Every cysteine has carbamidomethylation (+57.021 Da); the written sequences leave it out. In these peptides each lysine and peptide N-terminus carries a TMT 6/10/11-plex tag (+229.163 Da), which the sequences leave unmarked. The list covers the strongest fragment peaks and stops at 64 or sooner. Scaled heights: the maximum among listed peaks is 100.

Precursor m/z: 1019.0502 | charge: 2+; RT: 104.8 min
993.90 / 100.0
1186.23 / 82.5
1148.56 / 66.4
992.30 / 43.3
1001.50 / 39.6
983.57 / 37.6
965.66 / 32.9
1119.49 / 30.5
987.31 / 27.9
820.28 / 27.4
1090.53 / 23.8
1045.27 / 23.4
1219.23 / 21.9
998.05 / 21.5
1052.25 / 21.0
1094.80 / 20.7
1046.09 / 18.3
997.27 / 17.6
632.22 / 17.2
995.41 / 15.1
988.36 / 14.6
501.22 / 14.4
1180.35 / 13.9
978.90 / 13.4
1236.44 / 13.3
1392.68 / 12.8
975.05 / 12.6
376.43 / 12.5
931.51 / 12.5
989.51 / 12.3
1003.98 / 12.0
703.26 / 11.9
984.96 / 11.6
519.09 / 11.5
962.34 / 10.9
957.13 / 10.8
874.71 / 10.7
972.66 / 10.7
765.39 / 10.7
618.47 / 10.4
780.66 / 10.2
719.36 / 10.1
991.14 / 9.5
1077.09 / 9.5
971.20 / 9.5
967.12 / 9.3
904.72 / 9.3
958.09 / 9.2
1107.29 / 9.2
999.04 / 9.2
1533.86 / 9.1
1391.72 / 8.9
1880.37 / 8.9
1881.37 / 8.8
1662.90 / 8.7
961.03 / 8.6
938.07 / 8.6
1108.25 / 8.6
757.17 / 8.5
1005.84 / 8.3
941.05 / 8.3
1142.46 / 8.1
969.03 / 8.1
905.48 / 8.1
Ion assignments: 376.43 [y1 +K], 765.39 [y4 +FLE], 992.30 [y6 +NL], 1391.72 [y10], 703.26 [b5], 1090.53 [y7-NH3], 1142.46 [b9-NH3]
Rank 1: EESAGVQDNLFLEK
Confidence: highly likely
Formula: C84[13C]8H147N19[15N]2O30 | Precursor error: +1.3 ppm | Explained intensity: 10% | Bond coverage: 5 of 13 | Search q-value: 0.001 | Protein match: Nuclear factor NF-kappa-B p105 subunit (NFKB1, P19838) | Location: 491-504 | Taxon: Homo sapiens

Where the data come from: Organism(s): Homo sapiens. Recorded for this sample: run type: fraction series; material: hiPSC-derived pancreatic endocrine cells and adult pancreatic islets (mixed in TMT pool); extract: basic pH reversed-phase peptide fraction. Proteolysis: trypsin. Peptides were fragmented with CID and the spectra were recorded on Orbitrap Fusion. Fragments were measured at unit resolution, so match them within 0.5 m/z.